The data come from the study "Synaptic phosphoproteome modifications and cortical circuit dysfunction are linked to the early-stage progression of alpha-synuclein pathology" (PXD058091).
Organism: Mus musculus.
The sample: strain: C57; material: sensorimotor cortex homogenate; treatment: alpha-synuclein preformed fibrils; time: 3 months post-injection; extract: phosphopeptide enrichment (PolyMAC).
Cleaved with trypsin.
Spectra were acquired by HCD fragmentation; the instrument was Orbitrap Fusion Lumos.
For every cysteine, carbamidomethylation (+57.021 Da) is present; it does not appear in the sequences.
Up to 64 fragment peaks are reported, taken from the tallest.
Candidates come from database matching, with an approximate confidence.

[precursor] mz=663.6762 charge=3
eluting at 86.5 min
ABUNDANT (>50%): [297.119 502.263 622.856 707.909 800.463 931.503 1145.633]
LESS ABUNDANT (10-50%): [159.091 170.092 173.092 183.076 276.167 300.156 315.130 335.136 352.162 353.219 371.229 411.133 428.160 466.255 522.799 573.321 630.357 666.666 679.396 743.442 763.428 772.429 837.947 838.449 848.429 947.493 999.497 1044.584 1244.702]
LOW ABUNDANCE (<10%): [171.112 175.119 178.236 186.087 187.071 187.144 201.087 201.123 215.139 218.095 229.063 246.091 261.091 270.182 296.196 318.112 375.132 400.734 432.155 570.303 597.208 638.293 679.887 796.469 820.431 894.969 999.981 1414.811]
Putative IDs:
1. EANMEGIVTIMGLKPETR (secure, 99%)
Modifications: none
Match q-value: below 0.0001
Protein: Neural cell adhesion molecule 1 (Ncam1, P13595)
Residues the ladder does not order: E1-A2, P15-E16
Fragment assignments: 931.50 y8+; 297.12 b3-H2O+; 800.46 y7+; 707.91 y13++; 1145.63 y10+; 502.26 y4+; 622.86 y11++; 772.43 y14++; 573.32 y10++; 276.17 y2+; 1244.70 y11+; 1044.58 y9+; 630.36 y5+; 173.09 a2+; 315.13 b3+; 183.08 b2-H2O+; 848.43 b16-H2O++; 763.43 y14-H2O++; 428.16 b4-H2O+; 838.45 y15++ iso1; 466.26 y8++; 743.44 y6+; 837.95 y15++; 300.16 internal EGI; 679.40 y12++; 522.80 y9++; 371.23 internal GIVT; 270.18 internal GIV; 246.09 internal NM; 187.14 internal TI-CO; 201.09 b2+; 201.12 internal VT; 218.10 internal NM-CO; 175.12 y1+; 261.09 internal ME; 894.97 y16++; 318.11 internal MEG; 375.13 internal NME; 1414.81 y13+; 215.14 internal TI; 186.09 internal AN; 432.16 internal NMEG; 171.11 internal GI; 187.07 internal EG; 400.73 y7++